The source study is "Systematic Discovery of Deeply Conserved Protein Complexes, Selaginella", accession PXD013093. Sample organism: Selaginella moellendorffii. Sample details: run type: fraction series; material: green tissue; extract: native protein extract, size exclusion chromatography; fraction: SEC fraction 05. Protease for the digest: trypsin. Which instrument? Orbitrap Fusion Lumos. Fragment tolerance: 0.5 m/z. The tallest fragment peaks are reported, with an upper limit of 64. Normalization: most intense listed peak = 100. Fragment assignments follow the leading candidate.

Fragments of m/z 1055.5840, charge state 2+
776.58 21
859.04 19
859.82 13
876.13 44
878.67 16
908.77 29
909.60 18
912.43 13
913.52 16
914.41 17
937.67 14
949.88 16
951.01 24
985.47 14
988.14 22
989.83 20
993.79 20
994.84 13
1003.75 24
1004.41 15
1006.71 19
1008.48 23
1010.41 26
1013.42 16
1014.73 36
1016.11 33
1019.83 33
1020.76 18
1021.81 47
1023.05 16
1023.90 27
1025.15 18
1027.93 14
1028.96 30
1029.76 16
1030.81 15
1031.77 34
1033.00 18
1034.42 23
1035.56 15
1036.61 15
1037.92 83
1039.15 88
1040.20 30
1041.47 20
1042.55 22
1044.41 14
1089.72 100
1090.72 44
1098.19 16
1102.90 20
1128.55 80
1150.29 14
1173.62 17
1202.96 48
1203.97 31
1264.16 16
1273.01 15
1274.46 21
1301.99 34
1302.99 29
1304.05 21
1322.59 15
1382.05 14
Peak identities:
m/z 776.58: y7
m/z 1089.72: y10
m/z 1202.96: y11
m/z 1301.99: y12
m/z 908.77: b9
m/z 1021.81: b10
m/z 909.60: b9 13C
m/z 1090.72: y10 13C
m/z 1203.97: y11 13C
m/z 1302.99: y12 13C
Best match: IGVIQNAIVLPTDAPFADQK [tentative, 60%]
Neutral mass: 2109.153 Da